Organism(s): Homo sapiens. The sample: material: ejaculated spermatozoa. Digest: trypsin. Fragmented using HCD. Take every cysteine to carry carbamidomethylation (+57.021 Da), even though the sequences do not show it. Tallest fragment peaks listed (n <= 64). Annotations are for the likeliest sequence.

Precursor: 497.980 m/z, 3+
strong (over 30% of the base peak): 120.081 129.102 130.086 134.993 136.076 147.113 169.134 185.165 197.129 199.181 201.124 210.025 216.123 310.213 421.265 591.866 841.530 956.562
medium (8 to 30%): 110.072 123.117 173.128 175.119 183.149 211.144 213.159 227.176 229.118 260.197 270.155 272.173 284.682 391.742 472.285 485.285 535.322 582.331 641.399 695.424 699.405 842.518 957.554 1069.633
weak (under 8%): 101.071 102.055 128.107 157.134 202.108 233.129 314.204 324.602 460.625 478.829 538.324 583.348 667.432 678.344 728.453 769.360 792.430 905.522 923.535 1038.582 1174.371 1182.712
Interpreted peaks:
y1 +K	147.113
y2 +L	260.197
y6	728.453
y7 +L	841.530
y7(2+)	421.265
y8 +D	956.562
y9 +I	1069.633
y9(2+)	535.322
y10 +I	1182.712
y10(2+)	591.866
y11(2+) +V	641.399
b2 +LP	211.144
b3 +V	310.213
y1-18	129.102
y1-17	130.086
y10-17(2+)	583.348
a2	183.149
int(PVIID)	538.324
Peptide matches: {"LPVIIDLRNPTLK": 0.99}
Mods: none
Bonds covered: 8 of 12
Organism: Homo sapiens